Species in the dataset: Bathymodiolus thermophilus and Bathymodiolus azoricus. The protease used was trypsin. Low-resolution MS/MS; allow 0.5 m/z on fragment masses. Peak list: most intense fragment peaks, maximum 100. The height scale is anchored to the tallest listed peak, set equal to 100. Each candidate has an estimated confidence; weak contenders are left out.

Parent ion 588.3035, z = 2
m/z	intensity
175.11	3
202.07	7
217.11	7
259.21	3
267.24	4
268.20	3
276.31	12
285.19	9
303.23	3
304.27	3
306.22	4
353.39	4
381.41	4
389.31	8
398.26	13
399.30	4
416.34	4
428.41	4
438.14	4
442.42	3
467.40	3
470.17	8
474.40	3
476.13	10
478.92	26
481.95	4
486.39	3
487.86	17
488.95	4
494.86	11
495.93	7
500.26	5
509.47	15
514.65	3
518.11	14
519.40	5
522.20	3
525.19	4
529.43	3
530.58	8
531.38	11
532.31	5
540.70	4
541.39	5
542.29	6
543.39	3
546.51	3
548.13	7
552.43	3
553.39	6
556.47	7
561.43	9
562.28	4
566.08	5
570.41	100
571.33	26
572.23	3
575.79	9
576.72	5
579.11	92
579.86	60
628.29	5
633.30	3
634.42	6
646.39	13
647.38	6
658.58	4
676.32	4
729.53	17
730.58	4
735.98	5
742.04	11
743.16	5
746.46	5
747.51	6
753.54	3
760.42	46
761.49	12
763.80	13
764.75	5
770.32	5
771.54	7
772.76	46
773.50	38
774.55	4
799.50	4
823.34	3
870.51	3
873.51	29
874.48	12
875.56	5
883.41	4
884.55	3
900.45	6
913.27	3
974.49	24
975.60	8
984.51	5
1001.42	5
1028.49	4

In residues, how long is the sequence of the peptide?
Residue count: 10.

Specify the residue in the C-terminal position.
Arginine, written R.

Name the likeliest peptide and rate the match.
  NSTLNQELTR [99%]

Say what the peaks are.
175.11	y1
202.07	b2
259.21	y2-NH3
276.31	y2
285.19	b3-H2O
303.23	b3
389.31	y3
398.26	b4-H2O
416.34	b4
478.92	y8-H2O(2+)
487.86	y8(2+)
531.38	y9(2+)
579.11	precursor-H2O(2+)
646.39	y5
647.38	y5 iso1
760.42	y6
761.49	y6 iso1
770.32	b7-NH3
873.51	y7
874.48	y7 iso1
883.41	b8-NH3
884.55	b8-NH3 iso1
900.45	b8
974.49	y8
975.60	y8 iso1
984.51	b9-NH3
1001.42	b9

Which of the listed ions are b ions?
b2, b3, b4, b8 and b9.

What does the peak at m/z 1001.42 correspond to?
m/z 1001.42 = b9; the first 9 residues (NSTLNQELT), charge 1+.

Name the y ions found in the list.
y1, y2, y3, y5, y6, y7, y8 and y9.